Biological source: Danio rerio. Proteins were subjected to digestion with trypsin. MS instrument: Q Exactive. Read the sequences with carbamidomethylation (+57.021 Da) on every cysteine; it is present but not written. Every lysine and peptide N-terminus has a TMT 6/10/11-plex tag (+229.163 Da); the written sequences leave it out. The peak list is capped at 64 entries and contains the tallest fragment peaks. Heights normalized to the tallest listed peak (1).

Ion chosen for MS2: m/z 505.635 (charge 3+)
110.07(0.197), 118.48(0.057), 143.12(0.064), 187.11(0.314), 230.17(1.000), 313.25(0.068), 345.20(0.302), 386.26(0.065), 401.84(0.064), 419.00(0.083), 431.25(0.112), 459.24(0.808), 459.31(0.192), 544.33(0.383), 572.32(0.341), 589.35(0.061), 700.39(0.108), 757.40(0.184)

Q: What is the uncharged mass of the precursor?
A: Neutral mass = 3 × (m/z − 1.00728) = 1513.883 Da.

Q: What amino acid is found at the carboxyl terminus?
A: A, alanine.

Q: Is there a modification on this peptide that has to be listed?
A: Modifications to report: none.

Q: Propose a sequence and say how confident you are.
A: DNIQGITKPA
Estimated confidence: near certain, 99%

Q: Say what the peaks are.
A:
y_2 +PA 187.11
b_1 +D 345.20
b_2 +N 459.24
b_3 +I 572.32
b_4 +Q 700.39
b_5 +G 757.40
a_2 431.25
a_3 544.33
int(TK) 459.31
intact tag 230.17

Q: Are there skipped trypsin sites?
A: No, none.

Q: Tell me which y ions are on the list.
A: y2.

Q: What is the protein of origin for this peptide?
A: Histone H4 (LOC141381029, A0AC58IZ17), residues 25 to 34; the same sequence is also encoded elsewhere (other genes: 3).

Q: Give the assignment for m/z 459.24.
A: That peak, m/z 459.24, is b_2: the first 2 residues (DN), charge 1+.